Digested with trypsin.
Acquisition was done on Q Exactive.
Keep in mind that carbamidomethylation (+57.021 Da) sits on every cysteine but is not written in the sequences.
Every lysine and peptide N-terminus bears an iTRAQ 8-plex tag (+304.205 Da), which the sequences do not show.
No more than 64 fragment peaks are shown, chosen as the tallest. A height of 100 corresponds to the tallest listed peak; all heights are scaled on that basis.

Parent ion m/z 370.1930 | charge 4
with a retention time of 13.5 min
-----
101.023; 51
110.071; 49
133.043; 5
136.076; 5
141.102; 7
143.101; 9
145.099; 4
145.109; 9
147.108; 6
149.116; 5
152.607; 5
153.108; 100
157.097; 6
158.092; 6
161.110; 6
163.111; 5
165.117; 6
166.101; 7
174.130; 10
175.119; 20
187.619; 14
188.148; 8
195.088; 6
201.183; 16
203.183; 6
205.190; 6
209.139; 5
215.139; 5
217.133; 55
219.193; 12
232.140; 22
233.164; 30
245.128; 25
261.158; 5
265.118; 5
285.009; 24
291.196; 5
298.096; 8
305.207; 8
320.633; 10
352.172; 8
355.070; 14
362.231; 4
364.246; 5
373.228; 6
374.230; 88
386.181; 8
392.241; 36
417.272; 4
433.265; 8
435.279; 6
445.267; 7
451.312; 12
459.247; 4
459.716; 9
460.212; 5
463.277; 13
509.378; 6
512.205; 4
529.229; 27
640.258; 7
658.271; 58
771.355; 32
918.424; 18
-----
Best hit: SAPFIECHGR [0.65] / ASPFLECHGR [0.30]
The fragments do not clearly separate these candidates.
Labelled peaks (first sequence): 658.27 (y5), 110.07 (H immonium), 392.24 (b1), 771.36 (y6), 529.23 (y4), 232.14 (y2), 175.12 (y1), 918.42 (y7), 463.28 (b2), 320.63 (y5-H2O(2+)), 459.72 (y7(2+)), 386.18 (y6(2+)), 352.17 (y3-NH3), 640.26 (y5-H2O), 445.27 (b2-H2O), 158.09 (y1-NH3), 133.04 (C(cam) immonium), 364.25 (a1), 265.12 (y4(2+)), 512.21 (y4-NH3)